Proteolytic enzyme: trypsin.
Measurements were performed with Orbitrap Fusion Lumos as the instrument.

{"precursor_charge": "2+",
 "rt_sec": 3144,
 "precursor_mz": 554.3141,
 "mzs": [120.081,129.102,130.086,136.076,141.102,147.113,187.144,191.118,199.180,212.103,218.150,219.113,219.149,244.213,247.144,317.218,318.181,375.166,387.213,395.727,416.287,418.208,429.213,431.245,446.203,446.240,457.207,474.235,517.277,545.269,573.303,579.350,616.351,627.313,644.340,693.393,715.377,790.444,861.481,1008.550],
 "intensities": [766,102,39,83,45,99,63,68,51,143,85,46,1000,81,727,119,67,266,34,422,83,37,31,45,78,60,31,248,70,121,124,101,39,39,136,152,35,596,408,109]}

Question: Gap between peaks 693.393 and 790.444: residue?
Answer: Gap of 97.051 observed, consistent with residue mass 97.053 for proline (P).

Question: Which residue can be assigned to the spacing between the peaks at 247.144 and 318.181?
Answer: It works out to 71.037, which fits alanine (A) (residue mass 71.037).

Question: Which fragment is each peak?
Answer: 147.113 y1, 218.150 y2, 317.218 y3, 416.287 y4, 579.350 y5, 693.393 y6, 790.444 y7, 395.727 y7++, 861.481 y8, 431.245 y8++, 1008.550 y9, 247.144 b2, 318.181 b3, 129.102 y1-H2O, 130.086 y1-NH3, 387.213 y7-NH3++, 219.149 a2, 191.118 internal FA-CO, 212.103 internal PN, 219.113 internal FA, 375.166 internal PNY, 446.203 internal APNY, 474.235 internal PNYV, 573.303 internal PNYVV, 644.340 internal PNYVVA, 120.081 imm. F, 136.076 imm. Y

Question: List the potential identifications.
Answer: VFAPNYVVAK
Conf.: secure, 99%
Other candidates: none in contention

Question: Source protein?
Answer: 60S ribosomal protein L18a (EHI_035600, C4LXZ0), residues 25 to 34.

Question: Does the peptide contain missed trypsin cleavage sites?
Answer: No missed cleavages.

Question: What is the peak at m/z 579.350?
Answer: Identity of m/z 579.350: y5 - the last 5 residues (YVVAK), charge 1+.